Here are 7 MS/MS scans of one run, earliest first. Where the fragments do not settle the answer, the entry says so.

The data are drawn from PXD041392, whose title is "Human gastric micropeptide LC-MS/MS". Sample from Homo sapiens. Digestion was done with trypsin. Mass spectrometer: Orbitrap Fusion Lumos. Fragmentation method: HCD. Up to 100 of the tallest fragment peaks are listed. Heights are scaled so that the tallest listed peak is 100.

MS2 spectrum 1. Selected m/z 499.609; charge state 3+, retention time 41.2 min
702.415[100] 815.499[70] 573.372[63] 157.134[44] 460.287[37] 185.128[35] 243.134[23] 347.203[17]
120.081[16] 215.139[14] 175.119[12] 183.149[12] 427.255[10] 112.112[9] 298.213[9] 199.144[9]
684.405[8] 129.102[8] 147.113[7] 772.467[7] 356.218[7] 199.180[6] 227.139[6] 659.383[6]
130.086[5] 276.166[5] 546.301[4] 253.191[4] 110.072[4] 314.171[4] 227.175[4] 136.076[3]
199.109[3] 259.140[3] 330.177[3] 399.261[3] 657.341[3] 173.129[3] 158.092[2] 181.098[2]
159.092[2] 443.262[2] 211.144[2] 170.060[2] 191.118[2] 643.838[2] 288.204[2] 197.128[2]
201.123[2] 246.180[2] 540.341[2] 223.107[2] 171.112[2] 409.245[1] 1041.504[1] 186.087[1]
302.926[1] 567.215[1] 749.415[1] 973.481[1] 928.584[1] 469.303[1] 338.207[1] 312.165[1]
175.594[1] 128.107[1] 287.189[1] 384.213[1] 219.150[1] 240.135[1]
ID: SLLREYSTSIATR
Posterior probability: 30%
Competing matches: (+26)-ALGQEHDITLFVK, probability 25%
Peak assignments for the first candidate:
175.119,y1
276.166,y2
347.203,y3
460.287,y4
201.123,b2
158.092,y1-NH3
259.140,y2-NH3
330.177,y3-NH3
443.262,y4-NH3
173.129,a2
136.076,immonium Y

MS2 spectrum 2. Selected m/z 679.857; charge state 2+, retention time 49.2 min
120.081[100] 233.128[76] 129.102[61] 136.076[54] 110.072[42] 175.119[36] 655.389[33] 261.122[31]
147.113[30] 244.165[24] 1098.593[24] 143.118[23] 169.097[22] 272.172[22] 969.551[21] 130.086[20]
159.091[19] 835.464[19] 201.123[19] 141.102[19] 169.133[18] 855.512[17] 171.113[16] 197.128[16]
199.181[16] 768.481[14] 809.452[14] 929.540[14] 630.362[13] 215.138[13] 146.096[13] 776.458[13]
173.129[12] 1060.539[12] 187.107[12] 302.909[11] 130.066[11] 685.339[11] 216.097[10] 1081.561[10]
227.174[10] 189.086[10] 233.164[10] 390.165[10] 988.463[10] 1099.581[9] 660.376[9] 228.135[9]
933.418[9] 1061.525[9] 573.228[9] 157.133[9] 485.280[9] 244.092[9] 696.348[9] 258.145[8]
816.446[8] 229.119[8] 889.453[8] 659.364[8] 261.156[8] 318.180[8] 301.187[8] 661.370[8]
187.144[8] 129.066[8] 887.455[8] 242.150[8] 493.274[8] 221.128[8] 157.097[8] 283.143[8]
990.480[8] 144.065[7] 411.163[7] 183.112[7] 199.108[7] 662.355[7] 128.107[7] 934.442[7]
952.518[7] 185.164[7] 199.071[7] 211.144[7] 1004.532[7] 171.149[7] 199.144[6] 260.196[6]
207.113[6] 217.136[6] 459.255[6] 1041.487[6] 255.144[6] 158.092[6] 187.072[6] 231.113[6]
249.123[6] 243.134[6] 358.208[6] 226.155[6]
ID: (+26)-SFENSLGINVPR
Posterior probability: 70%
Peak assignments:
175.119,y1
272.172,y2
485.280,y4
655.389,y6
768.481,y7
855.512,y8
969.551,y9
1098.593,y10
261.122,b2
390.165,b3
988.463,b9
158.092,y1-NH3
255.144,y2-NH3
952.518,y9-NH3
1081.561,y10-NH3
573.228,b5-H2O
233.128,a2
258.145,int SLG
120.081,immonium F

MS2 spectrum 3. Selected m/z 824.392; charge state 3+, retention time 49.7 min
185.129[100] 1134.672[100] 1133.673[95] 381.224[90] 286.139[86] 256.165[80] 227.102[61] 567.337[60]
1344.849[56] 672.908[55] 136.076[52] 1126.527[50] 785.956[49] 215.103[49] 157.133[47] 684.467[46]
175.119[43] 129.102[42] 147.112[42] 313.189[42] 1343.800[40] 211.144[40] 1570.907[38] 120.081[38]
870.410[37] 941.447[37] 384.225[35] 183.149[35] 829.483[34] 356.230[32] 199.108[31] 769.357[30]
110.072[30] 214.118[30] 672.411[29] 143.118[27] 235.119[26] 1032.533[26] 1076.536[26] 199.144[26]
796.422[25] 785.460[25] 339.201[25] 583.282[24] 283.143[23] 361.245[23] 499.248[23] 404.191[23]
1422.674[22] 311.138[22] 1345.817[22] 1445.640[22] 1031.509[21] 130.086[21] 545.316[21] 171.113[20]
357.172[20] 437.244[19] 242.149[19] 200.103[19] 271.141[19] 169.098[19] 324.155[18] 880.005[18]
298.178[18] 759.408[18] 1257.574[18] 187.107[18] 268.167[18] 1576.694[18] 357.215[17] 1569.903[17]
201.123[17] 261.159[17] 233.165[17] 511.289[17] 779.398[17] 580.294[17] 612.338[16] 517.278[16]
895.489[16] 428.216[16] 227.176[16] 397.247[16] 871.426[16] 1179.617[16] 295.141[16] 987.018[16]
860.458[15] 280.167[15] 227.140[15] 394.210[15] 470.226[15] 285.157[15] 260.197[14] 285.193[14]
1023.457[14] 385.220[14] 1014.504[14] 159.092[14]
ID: VN(deam)AVNPTVVMTSMGQATWSDPHK
Posterior probability: 75%
Competing matches: VNAVN(deam)PTVVMTSMGQATWSDPHK, probability 20%
Taxon: Homo sapiens
Peak assignments for the first candidate:
147.112,y1
381.224,y3
583.282,y5
769.357,y6
870.410,y7
941.447,y8
1126.527,y10
1257.574,y11
1445.640,y13
1576.694,y14
215.103,b2
286.139,b3
499.248,b5
796.422,b8
895.489,b9
129.102,y1-H2O
130.086,y1-NH3
283.143,y5-H2O²⁺
779.398,b8-NH3
187.107,a2
280.167,int PTV-H2O
285.157,int AVN
298.178,int PTV
397.247,int PTVV
110.072,immonium H
159.092,immonium W

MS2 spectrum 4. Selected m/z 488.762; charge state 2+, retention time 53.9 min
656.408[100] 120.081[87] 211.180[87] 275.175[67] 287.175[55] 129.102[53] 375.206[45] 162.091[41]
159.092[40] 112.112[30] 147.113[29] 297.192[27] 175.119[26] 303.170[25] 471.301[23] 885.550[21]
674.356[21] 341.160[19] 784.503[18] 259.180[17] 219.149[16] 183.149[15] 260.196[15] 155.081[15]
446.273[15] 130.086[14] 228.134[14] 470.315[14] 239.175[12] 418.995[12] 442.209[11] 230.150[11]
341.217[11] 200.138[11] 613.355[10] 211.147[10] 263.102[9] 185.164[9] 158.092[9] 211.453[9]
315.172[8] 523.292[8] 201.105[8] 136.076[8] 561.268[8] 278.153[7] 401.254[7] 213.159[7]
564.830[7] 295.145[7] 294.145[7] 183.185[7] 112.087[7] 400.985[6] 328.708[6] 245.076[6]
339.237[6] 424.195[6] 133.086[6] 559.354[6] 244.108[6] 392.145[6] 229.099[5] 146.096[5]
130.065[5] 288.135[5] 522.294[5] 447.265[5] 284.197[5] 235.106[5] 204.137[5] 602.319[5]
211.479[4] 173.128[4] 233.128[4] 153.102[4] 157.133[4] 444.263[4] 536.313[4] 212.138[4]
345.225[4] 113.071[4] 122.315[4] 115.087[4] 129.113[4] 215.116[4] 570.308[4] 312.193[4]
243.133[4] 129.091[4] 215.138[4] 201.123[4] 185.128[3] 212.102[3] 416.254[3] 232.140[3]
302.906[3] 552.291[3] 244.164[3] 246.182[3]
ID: (+26)-LYLADPMK
Posterior probability: 60%
Peak assignments:
147.113,y1
278.153,y2
375.206,y3
561.268,y5
674.356,y6
303.170,b2
416.254,b3
602.319,b5
129.102,y1-H2O
130.086,y1-NH3
112.112,a1
275.175,a2
136.076,immonium Y

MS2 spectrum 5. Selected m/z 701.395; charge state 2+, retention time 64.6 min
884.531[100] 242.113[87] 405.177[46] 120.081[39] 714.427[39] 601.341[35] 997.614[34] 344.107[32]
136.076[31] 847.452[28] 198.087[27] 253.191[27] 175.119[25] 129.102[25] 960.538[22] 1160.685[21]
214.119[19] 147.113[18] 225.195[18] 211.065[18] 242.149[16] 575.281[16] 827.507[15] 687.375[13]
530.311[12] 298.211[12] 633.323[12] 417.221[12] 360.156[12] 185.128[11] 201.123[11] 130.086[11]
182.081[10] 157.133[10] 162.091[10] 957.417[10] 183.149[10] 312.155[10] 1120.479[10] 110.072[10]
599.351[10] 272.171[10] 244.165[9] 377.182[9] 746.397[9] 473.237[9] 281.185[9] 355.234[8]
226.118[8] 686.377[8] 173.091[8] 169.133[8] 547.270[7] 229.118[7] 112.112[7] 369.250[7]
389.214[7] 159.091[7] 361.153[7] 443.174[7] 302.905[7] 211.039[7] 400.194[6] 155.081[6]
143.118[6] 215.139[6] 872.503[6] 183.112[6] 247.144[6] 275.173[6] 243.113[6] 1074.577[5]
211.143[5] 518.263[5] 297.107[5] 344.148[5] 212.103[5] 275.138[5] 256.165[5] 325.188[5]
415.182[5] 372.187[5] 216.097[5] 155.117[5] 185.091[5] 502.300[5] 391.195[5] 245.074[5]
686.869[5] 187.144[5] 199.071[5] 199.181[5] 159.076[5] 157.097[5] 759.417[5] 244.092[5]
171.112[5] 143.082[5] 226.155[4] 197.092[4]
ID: (+26)-TNYLGLLAINQR
Posterior probability: 85%
Theoretical neutral mass: 1400.7776 Da; Taxon: Homo sapiens
Peak assignments:
175.119,y1
417.221,y3
530.311,y4
601.341,y5
714.427,y6
827.507,y7
884.531,y8
997.614,y9
1160.685,y10
242.113,b2
405.177,b3
518.263,b4
575.281,b5
872.503,b8
400.194,y3-NH3
214.119,a2
377.182,a3
143.118,int LG-CO
157.133,int LA-CO
171.112,int LG
185.128,int LA
298.211,int LLA
355.234,int GLLA
391.195,int NYL
136.076,immonium Y

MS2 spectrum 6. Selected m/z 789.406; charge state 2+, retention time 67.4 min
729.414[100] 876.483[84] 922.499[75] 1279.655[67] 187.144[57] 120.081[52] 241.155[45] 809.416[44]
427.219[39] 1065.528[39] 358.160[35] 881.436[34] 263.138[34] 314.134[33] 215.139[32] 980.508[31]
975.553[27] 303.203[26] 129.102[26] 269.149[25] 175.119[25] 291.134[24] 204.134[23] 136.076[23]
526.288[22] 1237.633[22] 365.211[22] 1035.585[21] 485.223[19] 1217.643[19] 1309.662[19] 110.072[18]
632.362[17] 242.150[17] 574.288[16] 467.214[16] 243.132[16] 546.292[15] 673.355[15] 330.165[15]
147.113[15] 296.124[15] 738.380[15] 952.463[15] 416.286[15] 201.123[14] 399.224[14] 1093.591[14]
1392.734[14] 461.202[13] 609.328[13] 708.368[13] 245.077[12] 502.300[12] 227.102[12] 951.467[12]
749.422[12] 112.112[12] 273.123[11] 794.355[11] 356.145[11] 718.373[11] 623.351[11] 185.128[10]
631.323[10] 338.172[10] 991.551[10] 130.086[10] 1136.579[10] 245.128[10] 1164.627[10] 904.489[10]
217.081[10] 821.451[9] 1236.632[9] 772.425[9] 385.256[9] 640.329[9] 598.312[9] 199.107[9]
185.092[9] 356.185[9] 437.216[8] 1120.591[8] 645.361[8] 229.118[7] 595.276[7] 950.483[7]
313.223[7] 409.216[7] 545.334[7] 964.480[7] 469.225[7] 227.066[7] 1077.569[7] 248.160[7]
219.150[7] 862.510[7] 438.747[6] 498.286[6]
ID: (+26)-ELSELVYTDVLDR
Posterior probability: 90%
Theoretical neutral mass: 1576.7985 Da; Taxon: Homo sapiens
Peak assignments:
175.119,y1
502.300,y4
718.373,y6
881.436,y7
980.508,y8
1093.591,y9
1309.662,y11
269.149,b2
356.185,b3
485.223,b4
598.312,b5
273.123,y2-NH3
338.172,b3-H2O
467.214,b4-H2O
241.155,a2
136.076,immonium Y

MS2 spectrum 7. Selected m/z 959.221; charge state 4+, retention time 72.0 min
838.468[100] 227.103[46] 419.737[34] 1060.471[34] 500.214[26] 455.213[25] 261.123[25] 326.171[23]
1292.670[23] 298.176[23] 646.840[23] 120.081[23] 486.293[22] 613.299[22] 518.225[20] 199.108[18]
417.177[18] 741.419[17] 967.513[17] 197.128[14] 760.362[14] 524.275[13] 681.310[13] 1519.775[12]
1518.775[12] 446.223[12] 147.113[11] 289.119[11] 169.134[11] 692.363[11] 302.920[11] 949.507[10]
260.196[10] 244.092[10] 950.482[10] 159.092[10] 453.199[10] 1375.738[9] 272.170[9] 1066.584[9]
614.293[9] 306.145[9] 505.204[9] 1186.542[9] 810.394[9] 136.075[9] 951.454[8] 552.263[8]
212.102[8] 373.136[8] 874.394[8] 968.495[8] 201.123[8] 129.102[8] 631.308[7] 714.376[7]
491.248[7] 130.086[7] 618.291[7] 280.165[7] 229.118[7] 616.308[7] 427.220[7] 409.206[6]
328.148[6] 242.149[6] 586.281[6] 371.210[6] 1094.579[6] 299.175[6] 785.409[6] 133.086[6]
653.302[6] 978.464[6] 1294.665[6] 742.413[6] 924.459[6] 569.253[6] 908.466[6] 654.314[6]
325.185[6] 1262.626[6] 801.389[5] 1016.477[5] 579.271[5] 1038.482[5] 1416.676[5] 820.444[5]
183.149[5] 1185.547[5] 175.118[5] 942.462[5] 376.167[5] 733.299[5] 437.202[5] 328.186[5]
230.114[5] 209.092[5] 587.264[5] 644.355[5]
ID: (+26)-DFQTLENWMLQTLNEEPVTPEPEVEPPSAPELK
Posterior probability: 90%
Theoretical neutral mass: 3832.8393 Da; Taxon: Homo sapiens
Peak assignments:
147.113,y1
260.196,y2
486.293,y4
644.355,y6
741.419,y7
371.210,y7²⁺
838.468,y8
419.737,y8²⁺
967.513,y9
1066.584,y10
1292.670,y12
646.840,y12²⁺
1518.775,y14
908.466,y17²⁺
289.119,b2
417.177,b3
518.225,b4
631.308,b5
874.394,b7
1060.471,b8
129.102,y1-H2O
130.086,y1-NH3
949.507,y9-H2O
950.482,y9-NH3
500.214,b4-H2O
613.299,b5-H2O
261.123,a2
169.134,int PV-CO
197.128,int PV
199.108,int TP
201.123,int VT
209.092,int EP-H2O
212.102,int QT-H2O
227.103,int EP
229.118,int EV
230.114,int QT
242.149,int LQ
244.092,int EN
280.165,int PVT-H2O
298.176,int PVT
326.171,int EPV
328.148,int TPE
373.136,int NEE
427.220,int EPVT
453.199,int PEPE
455.213,int EEPV
524.275,int PVTPE
552.263,int PEPEV
681.310,int PEPEVE
120.081,immonium F
159.092,immonium W
1519.775,y14+i